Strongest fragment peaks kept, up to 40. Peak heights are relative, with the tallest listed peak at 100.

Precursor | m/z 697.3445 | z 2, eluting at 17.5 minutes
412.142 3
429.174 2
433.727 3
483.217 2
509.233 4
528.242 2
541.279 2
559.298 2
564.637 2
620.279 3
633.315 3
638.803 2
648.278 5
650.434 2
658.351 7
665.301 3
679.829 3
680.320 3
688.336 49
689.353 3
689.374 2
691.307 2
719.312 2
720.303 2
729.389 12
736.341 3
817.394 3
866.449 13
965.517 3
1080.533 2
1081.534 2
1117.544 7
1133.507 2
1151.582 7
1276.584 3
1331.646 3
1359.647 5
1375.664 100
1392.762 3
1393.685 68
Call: QNADVHAVSNNPK
Probability correct: 99%
Molecular formula: C57H92N20O21
Explained intensity: 55%
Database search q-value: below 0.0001
Order taken from the database: A3-D4, V8-K13
Ion assignments: 658.351 y6+, 729.389 y7+, 866.449 y8+, 433.727 y8++, 965.517 y9+, 1151.582 y11+, 633.315 y12++, 429.174 b4+, 528.242 b5+, 665.301 b6+, 736.341 b7+, 541.279 y5-H2O+, 412.142 b4-NH3+, 648.278 b6-NH3+, 719.312 b7-NH3+, 817.394 b8-H2O+, 1133.507 b11-NH3+, 688.336 prec-H2O++, 1393.685 prec+

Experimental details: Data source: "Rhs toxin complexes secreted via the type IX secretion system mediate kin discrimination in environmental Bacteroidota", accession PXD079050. Source species: Chryseobacterium nematophagum. Sample details: material: culture supernatant (secreted proteins); genotype: wild type; time: overnight culture; extract: TCA precipitation. Peptides were generated by digestion with trypsin. These spectra were measured on timsTOF HT.